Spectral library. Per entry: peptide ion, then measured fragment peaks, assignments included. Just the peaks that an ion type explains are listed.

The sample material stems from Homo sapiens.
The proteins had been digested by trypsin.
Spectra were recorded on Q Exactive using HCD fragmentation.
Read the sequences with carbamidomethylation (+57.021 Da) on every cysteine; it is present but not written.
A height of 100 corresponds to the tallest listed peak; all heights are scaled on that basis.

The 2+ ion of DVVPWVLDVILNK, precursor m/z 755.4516
159.094;17 <immonium W>
187.109;78 <a2+>
215.104;100 <b2+>
261.157;16 <y2+>
314.176;15 <b3+>
328.193;7 <int VLD>
374.243;17 <y3+>
383.212;28 <int VPW>
441.275;9 <int LDVI>
487.331;10 <y4+>
496.298;9 <int PWVL>
586.408;9 <y5+>
598.862;59 <y10++>
701.419;23 <y6+>
814.512;39 <y7+>
913.585;52 <y8+>
1099.670;23 <y9+>
1196.722;65 <y10+>
P(correct): 99%

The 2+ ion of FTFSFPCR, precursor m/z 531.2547
74.061;4 <immonium T>
120.082;100 <immonium F>
175.121;16 <y1+>
221.131;37 <a2+>
231.114;15 <b2-H2O+>
249.127;15 <b2+>
415.181;9 <y3-NH3+>
432.208;25 <y3+>
579.278;12 <y4+>
666.310;34 <y5+>
795.379;3 <y6-H2O+>
813.384;46 <y6+>
914.431;9 <y7+>
P(correct): 99%

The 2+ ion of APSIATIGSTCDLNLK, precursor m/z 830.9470
129.104;23 <y1-H2O+>
130.088;11 <y1-NH3+>
141.104;16 <a2+>
147.115;22 <y1+>
169.100;20 <b2+>
185.094;14 <int PS>
185.130;10 <int IA>
201.125;10 <int SI>
238.122;18 <b3-H2O+>
256.130;35 <b3+>
280.169;12 <int PSI-H2O>
298.180;9 <int PSI>
341.222;22 <a4+>
351.205;16 <b4-H2O+>
357.219;11 <y3-NH3+>
369.216;28 <b4+>
374.245;10 <y3+>
412.257;10 <a5+>
440.259;14 <b5+>
487.326;12 <y4+>
523.292;18 <b6-H2O+>
541.300;10 <b6+>
611.318;10 <y11++>
636.371;12 <b7-H2O+>
863.429;12 <y7+>
950.478;18 <y8+>
1007.494;100 <y9+>
1120.583;33 <y10+>
1221.633;54 <y11+>
1275.618;11 <y12-NH3+>
1292.674;54 <y12+>
1492.764;11 <y14+>
P(correct): 99%

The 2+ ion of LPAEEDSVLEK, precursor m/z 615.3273
86.098;100 <immonium L/I>
102.056;17 <immonium E>
129.104;46 <y1-H2O+>
130.088;18 <y1-NH3+>
147.115;43 <y1+>
183.151;23 <a2+>
211.148;18 <b2+>
258.151;14 <y2-H2O+>
276.159;17 <y2+>
298.143;12 <int PAE>
389.245;13 <y3+>
542.212;9 <int PAEED>
558.781;96 <y10++>
575.336;9 <y5+>
690.373;9 <y6+>
819.425;17 <y7+>
841.408;7 <b8+>
948.461;27 <y8+>
1019.507;47 <y9+>
1065.513;12 <b10-H2O+>
1116.550;12 <y10+>
P(correct): 99%

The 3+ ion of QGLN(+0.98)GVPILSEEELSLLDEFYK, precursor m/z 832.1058
299.177;19 <b3+>
310.180;65 <y2+>
457.255;27 <y3+>
542.297;19 <a6+>
552.281;19 <b6-H2O+>
553.273;22 <b6-NH3+>
570.296;59 <b6+>
586.294;26 <y4+>
669.356;21 <int PILSEE>
701.324;61 <y5+>
780.428;44 <b8+>
814.408;78 <y6+>
893.520;29 <b9+>
927.495;46 <y7+>
1014.526;100 <y8+>
1127.613;42 <y9+>
1238.636;16 <b12+>
1256.652;20 <y10+>
1367.670;21 <b13+>
P(correct): 95%